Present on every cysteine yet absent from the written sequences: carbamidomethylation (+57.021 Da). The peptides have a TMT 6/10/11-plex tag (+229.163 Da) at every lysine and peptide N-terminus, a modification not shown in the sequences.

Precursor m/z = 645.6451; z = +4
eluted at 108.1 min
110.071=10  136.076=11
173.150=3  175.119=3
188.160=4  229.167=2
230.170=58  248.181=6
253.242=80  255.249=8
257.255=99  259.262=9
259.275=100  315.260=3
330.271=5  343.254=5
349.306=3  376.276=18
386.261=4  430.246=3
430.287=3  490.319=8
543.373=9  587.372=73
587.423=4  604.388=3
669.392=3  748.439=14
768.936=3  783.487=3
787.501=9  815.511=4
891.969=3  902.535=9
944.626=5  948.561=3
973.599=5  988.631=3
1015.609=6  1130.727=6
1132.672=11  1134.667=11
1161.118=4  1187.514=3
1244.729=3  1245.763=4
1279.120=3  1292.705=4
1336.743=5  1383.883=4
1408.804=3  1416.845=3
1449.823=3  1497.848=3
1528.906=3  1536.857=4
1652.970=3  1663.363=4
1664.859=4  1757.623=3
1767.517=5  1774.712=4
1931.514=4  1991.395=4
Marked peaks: 376.276 [y1+]; 490.319 [y2+]; 587.372 [y3+]; 944.626 [y4+]; 1130.727 [y6+]; 587.423 [b1+]; 902.535 [b4+]; 1015.609 [b5+]; 1336.743 [b8+]; 1449.823 [b9+]; 1536.857 [b10+]; 768.936 [b10++]; 1383.883 [y9-H2O+]; 136.076 [Imm-Y]; 230.170 [whole tag]
Candidates, best first:
#1 KGEELYGTLSVKPNK (prob. 0.99)
Calculated mass: 2578.5506 Da | Protein's organism: Mytilus galloprovincialis

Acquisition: The sample was prepared from Mytilus galloprovincialis. Experimental condition: run type: fraction series; material: gills; mixed conditions: control, solvent control (acetone) and TDCPP 10 µg/L at 7 and 28 days; extract: high pH reversed-phase peptide fraction; fraction: fraction 7. Protease used: trypsin. Instrument = LTQ Orbitrap Elite.